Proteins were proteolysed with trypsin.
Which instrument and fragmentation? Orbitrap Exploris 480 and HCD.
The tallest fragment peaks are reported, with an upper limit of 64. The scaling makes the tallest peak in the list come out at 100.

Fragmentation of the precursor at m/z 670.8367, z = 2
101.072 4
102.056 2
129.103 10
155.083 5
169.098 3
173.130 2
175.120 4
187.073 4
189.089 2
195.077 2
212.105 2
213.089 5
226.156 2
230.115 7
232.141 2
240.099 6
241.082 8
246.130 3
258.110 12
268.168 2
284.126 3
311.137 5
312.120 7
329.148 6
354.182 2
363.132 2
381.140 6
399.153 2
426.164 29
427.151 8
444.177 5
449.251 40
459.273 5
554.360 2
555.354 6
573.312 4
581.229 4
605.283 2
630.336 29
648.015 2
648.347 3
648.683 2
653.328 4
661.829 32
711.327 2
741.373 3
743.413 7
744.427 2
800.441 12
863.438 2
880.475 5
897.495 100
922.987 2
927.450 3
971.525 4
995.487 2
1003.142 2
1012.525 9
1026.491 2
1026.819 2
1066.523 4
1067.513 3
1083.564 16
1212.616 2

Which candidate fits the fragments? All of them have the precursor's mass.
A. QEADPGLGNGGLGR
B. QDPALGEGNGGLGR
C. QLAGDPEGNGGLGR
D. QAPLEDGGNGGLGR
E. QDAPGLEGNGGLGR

A fits best. How many b and y ions match? 16 for A, 7 for B, 7 for C, 7 for D and 7 for E.

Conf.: confident
Explained peaks:
897.495,y10
449.251,y10++
661.829,precursor-H2O++
426.164,b4-H2O
630.336,y7
1083.564,y12
800.441,y9
258.110,b2
1012.525,y11
241.082,b2-NH3
427.151,b4-NH3
230.115,a2
743.413,y8
312.120,b3-NH3
329.148,b3
240.099,b2-H2O
444.177,b4
311.137,b3-H2O
880.475,y10-NH3
155.083,internal PG
459.273,y5
213.089,internal DP
581.229,b6-NH3
175.120,y1
101.072,a1
573.312,y6
1066.523,y12-NH3
187.073,internal AD
284.126,internal ADP
1212.616,y13
711.327,b7
232.141,y2
995.487,y11-NH3
268.168,internal PGL
102.056,Imm-E